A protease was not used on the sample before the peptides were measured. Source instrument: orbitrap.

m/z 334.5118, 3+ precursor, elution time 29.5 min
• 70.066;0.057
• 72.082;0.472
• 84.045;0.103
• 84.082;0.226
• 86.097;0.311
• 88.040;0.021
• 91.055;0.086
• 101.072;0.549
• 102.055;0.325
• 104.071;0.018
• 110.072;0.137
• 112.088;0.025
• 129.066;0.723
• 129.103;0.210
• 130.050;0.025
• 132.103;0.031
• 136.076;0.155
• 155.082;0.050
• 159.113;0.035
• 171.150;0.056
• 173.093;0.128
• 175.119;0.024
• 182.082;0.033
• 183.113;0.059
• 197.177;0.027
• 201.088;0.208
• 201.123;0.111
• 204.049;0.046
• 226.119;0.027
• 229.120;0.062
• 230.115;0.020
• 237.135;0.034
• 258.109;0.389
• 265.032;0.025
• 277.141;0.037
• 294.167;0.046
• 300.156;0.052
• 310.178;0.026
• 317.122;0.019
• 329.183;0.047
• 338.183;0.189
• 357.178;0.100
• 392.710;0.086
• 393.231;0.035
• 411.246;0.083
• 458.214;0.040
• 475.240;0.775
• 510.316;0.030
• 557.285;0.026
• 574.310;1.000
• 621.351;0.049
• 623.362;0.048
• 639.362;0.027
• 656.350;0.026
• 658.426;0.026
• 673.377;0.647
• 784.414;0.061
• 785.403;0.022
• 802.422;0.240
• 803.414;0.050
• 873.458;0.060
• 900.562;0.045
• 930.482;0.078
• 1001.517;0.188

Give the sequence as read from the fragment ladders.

Neutral mass 1000.514 Da (precursor m/z 334.5118, 3+).

Starting from water plus a proton (19.018), the y series reads from the C-terminus:
y1 182.082: +163.064 = Y
y2 338.183: +156.101 = R
y3 475.240: +137.057 = H
y4 574.310: +99.070 = V
y5 673.377: +99.067 = V
y6 802.422: +129.045 = E
y7 873.458: +71.036 = A
y8 930.482: +57.024 = G
From the end of the y ladder to the whole peptide (MH+): 71.04 = A

Result: AGAEVVHRY, 1000.509 Da (calculated).

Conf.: 99%
Annotated peaks:
m/z 72.082: imm(V)
m/z 84.045: imm(E-H2O)
m/z 101.072: a2
m/z 102.055: imm(E)
m/z 110.072: imm(H)
m/z 112.088: imm(R-NH3)
m/z 129.066: b2
m/z 136.076: imm(Y)
m/z 173.093: int AE-CO
m/z 182.082: y1
m/z 201.088: int AE
m/z 201.123: int EV-CO
m/z 229.120: int EV
m/z 237.135: int VH
m/z 258.109: int GAE
m/z 294.167: int HR
m/z 300.156: int AEV
m/z 338.183: y2
m/z 357.178: int GAEV
m/z 392.710: y6-H2O++
m/z 458.214: y3-NH3
m/z 475.240: y3
m/z 557.285: y4-NH3
m/z 574.310: y4
m/z 656.350: y5-NH3
m/z 673.377: y5
m/z 784.414: y6-H2O
m/z 802.422: y6
m/z 803.414: b8-NH3
m/z 873.458: y7
m/z 930.482: y8
m/z 1001.517: prec